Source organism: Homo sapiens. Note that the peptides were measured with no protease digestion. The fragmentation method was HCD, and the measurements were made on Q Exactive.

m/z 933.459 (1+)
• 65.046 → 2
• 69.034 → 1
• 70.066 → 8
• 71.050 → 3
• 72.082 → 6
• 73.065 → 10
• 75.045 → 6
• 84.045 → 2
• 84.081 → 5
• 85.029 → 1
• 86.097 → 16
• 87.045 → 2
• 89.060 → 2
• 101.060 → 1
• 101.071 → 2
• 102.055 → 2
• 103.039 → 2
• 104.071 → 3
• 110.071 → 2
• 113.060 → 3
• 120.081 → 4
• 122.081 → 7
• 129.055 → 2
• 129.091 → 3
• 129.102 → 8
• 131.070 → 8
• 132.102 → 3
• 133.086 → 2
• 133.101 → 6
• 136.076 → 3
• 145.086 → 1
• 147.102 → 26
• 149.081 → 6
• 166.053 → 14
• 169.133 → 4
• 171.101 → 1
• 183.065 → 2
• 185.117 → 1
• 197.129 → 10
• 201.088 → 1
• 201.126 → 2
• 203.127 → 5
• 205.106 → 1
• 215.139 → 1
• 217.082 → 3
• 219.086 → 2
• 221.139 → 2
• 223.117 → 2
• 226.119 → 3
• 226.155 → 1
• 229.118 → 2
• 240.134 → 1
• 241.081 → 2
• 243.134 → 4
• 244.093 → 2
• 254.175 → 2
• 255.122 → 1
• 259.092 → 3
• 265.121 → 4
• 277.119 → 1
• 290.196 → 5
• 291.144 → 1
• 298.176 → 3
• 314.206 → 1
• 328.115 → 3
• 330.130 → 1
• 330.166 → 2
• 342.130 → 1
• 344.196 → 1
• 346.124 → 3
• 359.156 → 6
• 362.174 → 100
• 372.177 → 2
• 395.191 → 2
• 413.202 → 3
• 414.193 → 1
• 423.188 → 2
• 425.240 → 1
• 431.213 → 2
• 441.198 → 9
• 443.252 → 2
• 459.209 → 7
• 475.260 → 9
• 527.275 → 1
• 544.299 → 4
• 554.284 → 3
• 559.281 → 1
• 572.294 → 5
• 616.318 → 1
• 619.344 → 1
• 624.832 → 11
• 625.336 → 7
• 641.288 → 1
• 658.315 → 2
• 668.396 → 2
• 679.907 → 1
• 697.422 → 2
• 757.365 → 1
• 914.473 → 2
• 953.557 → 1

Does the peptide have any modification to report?
Yep: oxidation on M8.

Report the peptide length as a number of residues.
Peptide length = 8 residues.

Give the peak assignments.
m/z 70.066: P immonium
m/z 72.082: V immonium
m/z 84.045: E-H2O immonium
m/z 86.097: L/I immonium
m/z 102.055: a1
m/z 166.053: y1
m/z 169.133: int(PV-CO)
m/z 197.129: int(PV)
m/z 217.082: int(ES)
m/z 259.092: b2
m/z 265.121: y2
m/z 298.176: y3-CH4SO
m/z 314.206: int(SLL)
m/z 330.166: int(ESL)
m/z 346.124: b3
m/z 362.174: y3
m/z 431.213: a4
m/z 441.198: b4-H2O
m/z 443.252: int(ESLL)
m/z 459.209: b4
m/z 475.260: y4
m/z 544.299: a5
m/z 554.284: b5-H2O
m/z 572.294: b5

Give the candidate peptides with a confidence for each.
{"EESLLPVM[+15.9949]": "99%"}

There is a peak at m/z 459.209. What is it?
The peak at m/z 459.209 comes from b4, that is, the first 4 residues (EESL), charge 1+.

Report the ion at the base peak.
What appears at m/z 362.174 is y3, namely the last 3 residues (PVM), charge 1+.

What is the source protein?
G2/mitotic-specific cyclin-B1 (CCNB1, P14635), residues 373 to 380.

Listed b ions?
b2, b3, b4 and b5.